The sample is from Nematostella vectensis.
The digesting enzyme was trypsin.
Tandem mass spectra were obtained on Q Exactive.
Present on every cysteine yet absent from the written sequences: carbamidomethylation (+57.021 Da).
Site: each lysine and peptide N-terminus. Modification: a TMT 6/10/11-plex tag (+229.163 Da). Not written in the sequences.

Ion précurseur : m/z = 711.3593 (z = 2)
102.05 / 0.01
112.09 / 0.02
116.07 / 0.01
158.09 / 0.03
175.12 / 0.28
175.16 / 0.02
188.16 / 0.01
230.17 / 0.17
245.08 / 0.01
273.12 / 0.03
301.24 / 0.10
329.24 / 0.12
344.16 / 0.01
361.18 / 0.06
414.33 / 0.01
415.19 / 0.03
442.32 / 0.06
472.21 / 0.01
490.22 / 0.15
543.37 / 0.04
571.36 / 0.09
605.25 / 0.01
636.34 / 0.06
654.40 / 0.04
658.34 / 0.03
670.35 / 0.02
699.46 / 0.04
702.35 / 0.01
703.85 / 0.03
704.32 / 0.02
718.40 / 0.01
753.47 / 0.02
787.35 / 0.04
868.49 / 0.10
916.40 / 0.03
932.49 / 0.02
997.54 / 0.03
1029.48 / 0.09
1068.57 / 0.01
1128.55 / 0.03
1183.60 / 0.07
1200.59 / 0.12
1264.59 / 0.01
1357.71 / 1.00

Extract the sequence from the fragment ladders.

For the precursor at m/z 711.3593 in charge state 2+, the neutral mass is 1420.704 Da.

y ladder from the C-terminus, baseline water + proton = 19.018:
y1 175.12: +156.10 = R
y? 361.18: +186.06 = a gap consistent with W, or A + D, or E + G
y? 490.22: +129.04 = E
y? 605.25: +115.03 = D
y? 704.32: +99.07 = V
From the final y ion to the full peptide (MH+): 717.39 = a gap, not read here

The b-ion series, read from the N-terminus, with a start of 1.007 (one proton):
b1 329.24: +328.23 = V with the terminal +229.16
b2 442.32: +113.08 = L/I
b3 571.36: +129.04 = E
b4 718.40: +147.04 = M(+15.99)
b6 932.49: +214.09 = a gap consistent with D + V

Reading, N- to C-terminus: VLEM[+15.9949]VDE<gap 186.06>R (unresolved stretches are given as masses). Each L may be isoleucine.

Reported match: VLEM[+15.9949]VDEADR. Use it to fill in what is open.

AD accounts for the 186.06 gap (calc. 186.064).
The peptide's calculated mass is 1420.707 Da.

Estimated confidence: very strong, 99%
Fragment annotation: {"y1 +R": 175.12, "y3 +AD": 361.18, "y4 +E": 490.22, "y5 +D": 605.25, "y6 +V": 704.32, "b1 +V": 329.24, "b2 +L": 442.32, "b3 +E": 571.36, "b4 +M[+15.9949]": 718.40, "b6 +VD": 932.49, "y1-NH3": 158.09, "y2-NH3": 273.12, "y3-NH3": 344.16, "y4-H2O": 472.21, "y7-CH4SO": 787.35, "y8-CH4SO": 916.40, "y9-CH4SO": 1029.48, "b4-CH4SO": 654.40, "b5-CH4SO": 753.47, "b6-CH4SO": 868.49, "b7-CH4SO": 997.54, "b8-CH4SO": 1068.57, "b9-CH4SO": 1183.60, "a1": 301.24, "a2": 414.33, "a3": 543.37, "prec-H2O++": 702.35, "imm. E": 102.05, "imm. R-NH3": 112.09, "tag ion": 230.17}